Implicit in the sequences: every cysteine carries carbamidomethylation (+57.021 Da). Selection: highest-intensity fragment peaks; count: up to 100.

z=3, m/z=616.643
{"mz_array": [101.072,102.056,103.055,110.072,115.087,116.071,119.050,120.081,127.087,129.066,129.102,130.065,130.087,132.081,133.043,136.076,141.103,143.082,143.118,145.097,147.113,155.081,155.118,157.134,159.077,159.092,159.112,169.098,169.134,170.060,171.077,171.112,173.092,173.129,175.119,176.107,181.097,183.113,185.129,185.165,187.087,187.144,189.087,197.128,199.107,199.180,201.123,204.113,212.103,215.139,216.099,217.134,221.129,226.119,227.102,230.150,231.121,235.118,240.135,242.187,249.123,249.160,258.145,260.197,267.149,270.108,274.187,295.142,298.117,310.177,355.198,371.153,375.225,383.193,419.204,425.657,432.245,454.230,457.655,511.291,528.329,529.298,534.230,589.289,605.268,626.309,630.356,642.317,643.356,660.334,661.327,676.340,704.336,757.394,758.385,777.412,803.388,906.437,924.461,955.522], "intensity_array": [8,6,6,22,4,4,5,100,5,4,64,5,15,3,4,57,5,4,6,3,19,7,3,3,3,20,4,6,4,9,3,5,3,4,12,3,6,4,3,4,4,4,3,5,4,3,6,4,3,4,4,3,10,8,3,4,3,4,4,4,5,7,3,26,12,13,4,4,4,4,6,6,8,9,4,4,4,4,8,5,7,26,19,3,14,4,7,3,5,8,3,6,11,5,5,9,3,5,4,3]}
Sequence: STNKGTAYTFFTPGN[Deamidated]LK
Chance of being right: 99%
Molecular formula: C84H126N20O27
Explained intensity: 47%
Backbone bonds with an ion: 9 of 16
Source protein: Probable ATP-dependent RNA helicase DDX17 (DDX17, Q92841)
Position in protein: 512-528
Organism: Homo sapiens
Observed mass: 1846.907 Da
Ions assigned:
  120.081 imm F
  129.102 y1-H2O
  130.087 y1-NH3
  136.076 imm Y
  147.113 y1
  171.077 b2-H2O
  189.087 b2
  242.187 y2-H2O
  260.197 y2
  270.108 int PGN[Deamidated]
  371.153 int TPGN[Deamidated]
  375.225 y3
  383.193 int PGN[Deamidated]L
  432.245 y4
  454.230 y8-NH3(2+)
  529.298 y5
  589.289 b6
  642.317 b7-H2O
  660.334 b7
  777.412 y7
  906.437 b9-H2O
  924.461 prec(2+)

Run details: Sample source (organism): Homo sapiens. The sample: material: fibroblast cells; treatment: interleukin 1-beta; extract: nuclear protein fraction; method: data-dependent LC-MS/MS, Q Exactive, label-free. Proteolysis was carried out with trypsin. Fragmentation technique: HCD.